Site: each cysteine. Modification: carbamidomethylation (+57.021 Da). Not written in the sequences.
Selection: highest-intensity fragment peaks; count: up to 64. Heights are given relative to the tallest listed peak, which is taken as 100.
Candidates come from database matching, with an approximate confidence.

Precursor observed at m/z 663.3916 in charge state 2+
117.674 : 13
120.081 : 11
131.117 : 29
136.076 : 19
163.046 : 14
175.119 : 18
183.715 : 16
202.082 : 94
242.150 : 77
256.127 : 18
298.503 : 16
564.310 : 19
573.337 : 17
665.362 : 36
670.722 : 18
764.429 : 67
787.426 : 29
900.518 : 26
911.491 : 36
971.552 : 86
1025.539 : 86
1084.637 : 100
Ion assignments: y1 175.119, b2 242.150, y5 573.337, y7 787.426, y8 900.518, y9 971.552, y10 1084.637
Suggested sequence: LQIALDVVEGIR 0.99
PTMs: none; Elemental formula: C59H104N16O18; Theoretical neutral mass: 1324.7715 Da; Explained intensity: 42%; Backbone bonds with an ion: 6 of 11; Protein: Dual serine/threonine and tyrosine protein kinase (DSTYK, Q6XUX3); Residues: 755-766; Taxon: Homo sapiens; Precursor neutral mass: 1324.769 Da
Probable second peptide in the scan: SNVNFVTEIFR (2+), giving b2 202.082, y4 564.310, y5 665.362, y6 764.429, y8 1025.539

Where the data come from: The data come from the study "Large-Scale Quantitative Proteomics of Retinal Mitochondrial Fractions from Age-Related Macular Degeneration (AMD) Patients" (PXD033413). The origin of the sample is Homo sapiens. The sample: material: retinal pigment epithelium, organelle-enriched fraction; clinical group: no AMD (Minnesota Grading System stage 1). Protease: trypsin. MS/MS acquired on Orbitrap Fusion Lumos.